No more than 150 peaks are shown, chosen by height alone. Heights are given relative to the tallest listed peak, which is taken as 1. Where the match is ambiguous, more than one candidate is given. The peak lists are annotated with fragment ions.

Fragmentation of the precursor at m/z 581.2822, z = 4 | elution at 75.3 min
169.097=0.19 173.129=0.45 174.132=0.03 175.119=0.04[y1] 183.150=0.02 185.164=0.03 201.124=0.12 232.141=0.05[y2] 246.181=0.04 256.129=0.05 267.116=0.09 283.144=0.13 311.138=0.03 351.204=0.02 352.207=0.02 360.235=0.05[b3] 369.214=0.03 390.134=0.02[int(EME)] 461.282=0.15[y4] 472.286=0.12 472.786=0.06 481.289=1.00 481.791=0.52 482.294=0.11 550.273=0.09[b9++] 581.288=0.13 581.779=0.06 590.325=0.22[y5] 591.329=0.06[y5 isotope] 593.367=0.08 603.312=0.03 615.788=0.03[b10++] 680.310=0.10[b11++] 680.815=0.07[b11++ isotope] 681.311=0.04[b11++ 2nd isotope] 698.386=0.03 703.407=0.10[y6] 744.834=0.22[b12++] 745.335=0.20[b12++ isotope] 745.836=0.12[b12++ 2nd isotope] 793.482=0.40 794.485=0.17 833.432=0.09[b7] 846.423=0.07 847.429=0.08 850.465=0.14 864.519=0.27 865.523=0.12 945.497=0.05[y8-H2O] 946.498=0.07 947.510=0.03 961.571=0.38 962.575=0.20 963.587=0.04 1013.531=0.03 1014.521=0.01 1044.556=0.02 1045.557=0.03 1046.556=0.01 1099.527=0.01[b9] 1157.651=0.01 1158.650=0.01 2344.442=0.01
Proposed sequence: FVLRDAMHEMEEMIETKGR (99%)
Modified residues: none
Chemical formula: C98H160N28O31S3
Share of listed intensity explained: 24%
Bonds covered: 11 of 18
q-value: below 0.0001
From protein: Nucleolar protein 14 (Nop14, Q8R3N1)
Location: 522-540
Protein's organism: Mus musculus
Another precursor seems to contribute: SLPASLSFLVK, charge 2, m/z 581.35; its peaks: b2 201.124, y2 246.181, b4 369.214, y5 593.367, y7 793.482, y8 864.519, y9 961.571

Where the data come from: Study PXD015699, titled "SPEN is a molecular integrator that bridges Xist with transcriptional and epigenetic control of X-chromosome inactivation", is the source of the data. Organism of origin: Mus musculus. Sample details: material: nuclear extract; extract: GFP-trap immunoprecipitate. Protease: trypsin. Setup: Q Exactive HF-X, HCD.